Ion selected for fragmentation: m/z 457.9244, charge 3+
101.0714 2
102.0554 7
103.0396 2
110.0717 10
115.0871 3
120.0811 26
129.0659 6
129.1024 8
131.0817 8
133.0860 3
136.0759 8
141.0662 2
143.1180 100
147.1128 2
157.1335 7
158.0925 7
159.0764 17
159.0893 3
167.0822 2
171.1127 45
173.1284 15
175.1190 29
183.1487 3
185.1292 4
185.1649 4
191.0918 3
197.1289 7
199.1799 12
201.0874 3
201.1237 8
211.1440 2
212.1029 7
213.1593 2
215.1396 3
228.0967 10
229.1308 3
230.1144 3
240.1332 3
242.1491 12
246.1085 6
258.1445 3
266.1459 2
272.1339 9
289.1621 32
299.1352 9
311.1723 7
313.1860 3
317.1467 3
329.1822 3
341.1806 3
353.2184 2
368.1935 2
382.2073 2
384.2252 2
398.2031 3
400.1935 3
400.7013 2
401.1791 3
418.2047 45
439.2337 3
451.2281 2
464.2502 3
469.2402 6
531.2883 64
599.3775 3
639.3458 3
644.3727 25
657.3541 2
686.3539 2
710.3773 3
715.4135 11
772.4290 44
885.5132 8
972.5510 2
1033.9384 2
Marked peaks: 175.1190: y1 +R; 289.1621: y2 +N; 418.2047: y3 +E; 531.2883: y4 +L; 266.1459: y4++; 644.3727: y5 +L; 715.4135: y6 +A; 772.4290: y7 +G; 885.5132: y8 +I; 972.5510: y9 +S; 171.1127: b2 +GL; 242.1491: b3 +A; 329.1822: b4 +S; 657.3541: b8; 158.0925: y1-NH3; 272.1339: y2-NH3; 400.1935: y3-H2O; 401.1791: y3-NH3; 311.1723: b4-H2O; 382.2073: b5-H2O; 469.2402: b6-H2O; 639.3458: b8-H2O; 710.3773: b9-H2O; 143.1180: a2; 101.0714: internal GA-CO; 129.0659: internal GA; 131.0817: internal AS-CO; 141.0662: internal AS-H2O; 157.1335: internal LA-CO; 159.0764: internal AS; 173.1284: internal SI-CO; 185.1292: internal LA; 201.1237: internal SI; 212.1029: internal ASA-H2O; 228.0967: internal SAS-H2O; 230.1144: internal ASA; 240.1332: internal SIG-H2O; 246.1085: internal SAS; 258.1445: internal SIG; 317.1467: internal ASAS; 102.0554: imm(E)
Top candidate: GLASASIGALLENR (0.99)
Modifications: none | Molecular formula: C58H102N18O20 | Precursor mass error: -0.3 ppm | Bond coverage: 12 of 13 | From protein: CTP synthase (pyrG, Q1DDB7) | Location: 22-35 | Protein's organism: Myxococcus xanthus | Precursor neutral mass: 1370.751 Da | Order taken from the database: G1-L2

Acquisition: Derived from Myxococcus xanthus DK 1622. The sample: strain: DK1622 derivative. Digested with trypsin. Data were collected on Q Exactive.